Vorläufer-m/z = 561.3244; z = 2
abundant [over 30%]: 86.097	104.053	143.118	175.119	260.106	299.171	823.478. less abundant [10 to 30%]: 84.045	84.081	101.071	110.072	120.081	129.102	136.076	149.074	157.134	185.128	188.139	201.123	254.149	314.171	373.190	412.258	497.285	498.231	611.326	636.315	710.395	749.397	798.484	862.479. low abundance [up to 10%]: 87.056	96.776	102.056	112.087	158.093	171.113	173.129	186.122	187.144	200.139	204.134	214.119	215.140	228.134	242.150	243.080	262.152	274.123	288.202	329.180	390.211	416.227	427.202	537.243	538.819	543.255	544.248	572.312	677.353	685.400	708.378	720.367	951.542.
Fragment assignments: 175.119 is y1, 427.202 is y3, 611.326 is y5, 710.395 is y6, 823.478 is y7, 951.542 is y8, 171.113 is b1, 299.171 is b2, 412.258 is b3, 158.093 is y1-NH3, 143.118 is a1, 157.134 is int(LA-CO), 185.128 is int(LA), 242.150 is int(QL), 84.045 is Imm-Q-NH3, 86.097 is Imm-L/I, 101.071 is Imm-Q, 110.072 is Imm-H, 112.087 is Imm-R-NH3
Putative IDs: {"[+57.0215]-LQLVLAHDR": "good, 90%"}
Mods: carbamidomethylation on the N-terminus; Theoretical neutral mass: 1120.6353 Da; Precursor error: -0.9 ppm; Backbone bonds with an ion: 6 of 8; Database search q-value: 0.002; Order not shown by the fragments: L5-A6, H7-D8

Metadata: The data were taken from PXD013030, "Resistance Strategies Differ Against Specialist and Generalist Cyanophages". The sample: organism: Synechococcus; treatment: cyanophage infection. The protein sample was treated with trypsin for digestion. Mass spectrometer Q Exactive, fragmentation HCD.